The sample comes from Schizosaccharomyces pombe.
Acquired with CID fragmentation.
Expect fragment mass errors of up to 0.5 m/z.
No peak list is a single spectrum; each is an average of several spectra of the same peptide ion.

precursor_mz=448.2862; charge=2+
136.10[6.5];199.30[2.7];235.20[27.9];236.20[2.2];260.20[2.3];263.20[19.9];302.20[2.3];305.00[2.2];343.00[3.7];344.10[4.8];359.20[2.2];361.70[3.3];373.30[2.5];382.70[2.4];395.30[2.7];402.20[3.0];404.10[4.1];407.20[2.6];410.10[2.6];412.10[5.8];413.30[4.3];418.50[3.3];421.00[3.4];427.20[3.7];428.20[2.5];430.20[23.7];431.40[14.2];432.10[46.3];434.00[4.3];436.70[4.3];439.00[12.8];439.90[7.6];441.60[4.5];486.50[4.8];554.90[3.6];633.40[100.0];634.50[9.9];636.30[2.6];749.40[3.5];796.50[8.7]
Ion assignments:
  136.10 Y immonium
  235.20 a2
  260.20 y2
  263.20 b2
  373.30 y3
  410.10 b3
  439.00 p-H2O²⁺
  486.50 y4
  633.40 y5
  634.50 y5+i
  636.30 b5
  749.40 b6
  796.50 y6
Assignment: VYFLLLK, very strong
Share of listed intensity explained: 55%
Backbone bonds with an ion: 6 of 6
Protein: Peroxide stress-activated histidine kinase mak3 (mak3, O74539)
Position in protein: 1300-1306
Residues the ladder does not order: none